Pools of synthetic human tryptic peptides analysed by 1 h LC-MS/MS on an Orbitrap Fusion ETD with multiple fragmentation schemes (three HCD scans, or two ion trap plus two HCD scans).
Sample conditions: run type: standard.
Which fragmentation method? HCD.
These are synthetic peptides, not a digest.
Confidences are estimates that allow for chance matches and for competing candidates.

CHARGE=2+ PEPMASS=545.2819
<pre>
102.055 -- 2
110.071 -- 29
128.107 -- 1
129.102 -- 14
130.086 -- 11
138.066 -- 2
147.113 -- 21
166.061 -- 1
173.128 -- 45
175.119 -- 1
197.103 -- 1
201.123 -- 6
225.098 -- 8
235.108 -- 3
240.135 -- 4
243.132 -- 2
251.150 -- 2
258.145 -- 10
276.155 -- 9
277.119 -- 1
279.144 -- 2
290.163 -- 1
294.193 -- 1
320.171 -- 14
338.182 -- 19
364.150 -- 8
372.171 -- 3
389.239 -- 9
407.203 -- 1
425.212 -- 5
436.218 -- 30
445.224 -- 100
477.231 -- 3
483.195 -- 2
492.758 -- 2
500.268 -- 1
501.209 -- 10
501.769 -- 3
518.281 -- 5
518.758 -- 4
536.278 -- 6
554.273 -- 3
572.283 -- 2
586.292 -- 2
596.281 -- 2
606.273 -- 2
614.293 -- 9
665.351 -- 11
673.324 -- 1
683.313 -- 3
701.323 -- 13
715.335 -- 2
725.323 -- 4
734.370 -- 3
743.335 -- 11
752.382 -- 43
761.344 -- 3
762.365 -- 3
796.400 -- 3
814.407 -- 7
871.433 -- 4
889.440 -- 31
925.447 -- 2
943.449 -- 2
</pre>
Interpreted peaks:
y1 +K	147.11
y2 +E	276.16
y3 +L	389.24
y4 +E	518.28
y5 +F	665.35
y6 +S	752.38
y7 +H	889.44
y7^2	445.22
y8^2 +I	501.77
b2 +SI	201.12
b3 +H	338.18
b4 +S	425.21
b5 +F	572.28
b6 +E	701.32
b7 +L	814.41
b8 +E	943.45
y1-H2O	129.10
y1-NH3	130.09
y2-H2O	258.15
y4-H2O	500.27
y6-H2O	734.37
y7-H2O	871.43
y7-H2O^2	436.22
y8-H2O^2	492.76
b3-H2O	320.17
b4-H2O	407.20
b5-H2O	554.27
b6-H2O	683.31
b7-H2O	796.40
b8-H2O	925.45
a2	173.13
precursor-H2O^2	536.28
internal HS-CO	197.10
internal HS	225.10
internal SF	235.11
internal EL	243.13
internal IH	251.15
internal FE	277.12
internal SFE	364.15
internal SFEL	477.23
internal HSFE	501.21
E immonium	102.06
H immonium	110.07
Sequence: SIHSFELEK (confident)
PTMs: none
Monoisotopic mass: 1088.5502 Da
Mass error: -0.9 ppm
Intensity explained: 89%
Neutral mass: 1088.549 Da
Residues the ladder does not order: none